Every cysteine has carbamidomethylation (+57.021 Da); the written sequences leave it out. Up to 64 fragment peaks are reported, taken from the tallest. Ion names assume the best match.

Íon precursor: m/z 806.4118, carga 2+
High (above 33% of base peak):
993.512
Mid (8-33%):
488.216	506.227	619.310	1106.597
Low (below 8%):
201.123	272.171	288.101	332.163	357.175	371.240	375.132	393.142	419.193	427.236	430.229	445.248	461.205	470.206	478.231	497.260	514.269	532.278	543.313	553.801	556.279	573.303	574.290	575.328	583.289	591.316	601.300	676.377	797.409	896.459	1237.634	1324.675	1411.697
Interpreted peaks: {"y2": 272.171, "y3": 371.240, "y5": 575.328, "y6": 676.377, "y8": 896.459, "y9": 993.512, "y9++": 497.260, "y10": 1106.597, "y10++": 553.801, "y11": 1237.634, "y12": 1324.675, "y13": 1411.697, "b2": 201.123, "b5": 506.227, "b6": 619.310, "b4-H2O": 357.175, "b5-H2O": 488.216, "b6-H2O": 601.300, "a5": 478.231, "a6": 591.316, "precursor-H2O++": 797.409, "SMI internal": 332.163, "SSSM internal": 393.142, "SSMI internal": 419.193}
Best candidate: LSSSMIPGYTGFVPR
Assignment confidence: 99%
PTMs: none; Elemental formula: C73H114N18O21S; Precursor mass error: -2.2 ppm; Share of listed intensity explained: 88%; Measured neutral mass: 1610.809 Da; Order not fixed by the main ion series: L1-S2, G8-Y9, G11-F12, P14-R15

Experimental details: Conditions of this sample: run type: standard. The spectra were recorded with HCD fragmentation. Sample: chemically synthesised peptides.